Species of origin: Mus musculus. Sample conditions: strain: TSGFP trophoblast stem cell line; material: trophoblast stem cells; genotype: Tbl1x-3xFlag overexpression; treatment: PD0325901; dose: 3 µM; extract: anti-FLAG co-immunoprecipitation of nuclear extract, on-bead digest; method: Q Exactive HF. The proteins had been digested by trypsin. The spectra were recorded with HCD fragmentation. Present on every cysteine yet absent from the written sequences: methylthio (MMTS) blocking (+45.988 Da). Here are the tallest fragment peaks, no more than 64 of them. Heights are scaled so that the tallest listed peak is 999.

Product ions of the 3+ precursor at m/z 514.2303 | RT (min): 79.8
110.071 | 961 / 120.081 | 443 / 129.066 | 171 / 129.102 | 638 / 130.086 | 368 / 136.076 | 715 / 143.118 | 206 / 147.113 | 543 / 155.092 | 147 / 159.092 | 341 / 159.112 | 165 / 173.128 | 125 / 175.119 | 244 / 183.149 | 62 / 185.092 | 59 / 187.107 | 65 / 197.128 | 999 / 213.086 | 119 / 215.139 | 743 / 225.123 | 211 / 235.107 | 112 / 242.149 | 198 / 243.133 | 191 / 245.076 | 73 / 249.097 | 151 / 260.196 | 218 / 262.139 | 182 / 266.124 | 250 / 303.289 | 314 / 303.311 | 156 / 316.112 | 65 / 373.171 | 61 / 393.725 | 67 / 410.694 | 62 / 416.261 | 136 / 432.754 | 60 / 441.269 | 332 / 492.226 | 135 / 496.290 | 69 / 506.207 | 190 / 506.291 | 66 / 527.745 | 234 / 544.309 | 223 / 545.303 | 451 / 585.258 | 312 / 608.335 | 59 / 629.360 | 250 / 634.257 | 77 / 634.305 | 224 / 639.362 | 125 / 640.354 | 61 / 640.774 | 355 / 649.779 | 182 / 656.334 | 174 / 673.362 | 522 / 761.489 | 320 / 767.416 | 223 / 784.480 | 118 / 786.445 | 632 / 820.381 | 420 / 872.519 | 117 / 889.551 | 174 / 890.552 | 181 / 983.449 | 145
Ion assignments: y1-H2O 129.102, y1-NH3 130.086, imm(Y) 136.076, y1 147.113, imm(W) 159.092, a2 215.139, b2-H2O 225.123, b2 243.133, y2 262.139, int EDA 316.112, y3-H2O 373.171, y6++ 410.694, y7++ 492.226, y4 506.207, y8++ 527.745, y9++ 585.258, y5 634.305, y10-H2O++ 640.774, y10++ 649.779, y6 820.381, y7 983.449
Proposed peptide: ELEDAYWKDEDK, 99%
Mods: none; Chemical formula: C68H97N15O26; Calculated mass: 1539.6729 Da; Error: -2.5 ppm; Matched intensity: 40%; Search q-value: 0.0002; Source protein: Coiled-coil domain-containing protein 124 (Ccdc124, Q9D8X2); Location: 33-44